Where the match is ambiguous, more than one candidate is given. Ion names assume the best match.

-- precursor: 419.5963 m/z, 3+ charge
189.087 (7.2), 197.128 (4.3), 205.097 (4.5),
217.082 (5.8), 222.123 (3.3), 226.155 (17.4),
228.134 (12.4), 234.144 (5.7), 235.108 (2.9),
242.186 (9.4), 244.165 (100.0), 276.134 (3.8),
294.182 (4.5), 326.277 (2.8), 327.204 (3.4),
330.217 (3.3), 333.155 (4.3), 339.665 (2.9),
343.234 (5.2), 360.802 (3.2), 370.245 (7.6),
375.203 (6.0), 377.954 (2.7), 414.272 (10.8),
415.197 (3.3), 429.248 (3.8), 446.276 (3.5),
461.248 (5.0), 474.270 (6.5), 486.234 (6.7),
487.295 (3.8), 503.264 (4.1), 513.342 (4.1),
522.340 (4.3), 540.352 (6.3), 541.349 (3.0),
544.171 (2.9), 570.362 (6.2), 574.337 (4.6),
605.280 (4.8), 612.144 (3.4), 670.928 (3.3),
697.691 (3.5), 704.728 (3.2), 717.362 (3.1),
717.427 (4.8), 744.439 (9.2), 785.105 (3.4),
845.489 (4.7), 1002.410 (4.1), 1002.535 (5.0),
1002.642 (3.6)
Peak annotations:
- y_2 +PK, 244.165
- y_3 +V, 343.234
- y_4 +A, 414.272
- y_5 +V, 513.342
- y_6 +G, 570.362
- y_7 +F, 717.427
- y_8 +Q, 845.489
- y_9^2+ +K, 487.295
- b_5, 540.352
- b_7 +FG, 744.439
- y_2-H2O, 226.155
- b_5-H2O, 522.340
- internal-VP, 197.128
- internal-FG, 205.097
- internal-GVA, 228.134
- internal-LK, 242.186
- internal-QF, 276.134
- internal-GVAV, 327.204
- internal-QFG, 333.155
- internal-LKQ, 370.245
- internal-FGVA, 375.203
- internal-KQFG, 461.248
Possible identities:
1. GILKQFGVAVPK: 99%
PTMs: none
Chemical formula: C60H101N15O14
Matched intensity: 66%
Backbone bonds with an ion: 8 of 11
From protein: Succinate--CoA ligase [ADP-forming] subunit beta (sucC, Q8KFE7)
Species: Chlorobaculum tepidum
Precursor neutral mass: 1255.767 Da
Order not shown by the fragments: G1-L3, P11-K12

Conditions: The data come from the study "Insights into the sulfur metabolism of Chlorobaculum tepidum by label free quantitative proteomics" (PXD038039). The material is from Chlorobaculum tepidum TLS. Label-free proteomics of the green sulfur bacterium Chlorobaculum tepidum at different metabolic states: sulfur production (10 h), start (20 h) and end (40 h) of sulfur consumption after incubation. Whole cell lysates and purified extracellular sulfur globules were analysed. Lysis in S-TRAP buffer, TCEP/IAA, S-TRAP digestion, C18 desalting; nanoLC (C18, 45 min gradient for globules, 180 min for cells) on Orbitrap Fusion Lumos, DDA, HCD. Conditions of this sample: material: whole cell lysate; time: 40 hours post incubation. Protease for the digest: trypsin. Fragmentation technique: HCD.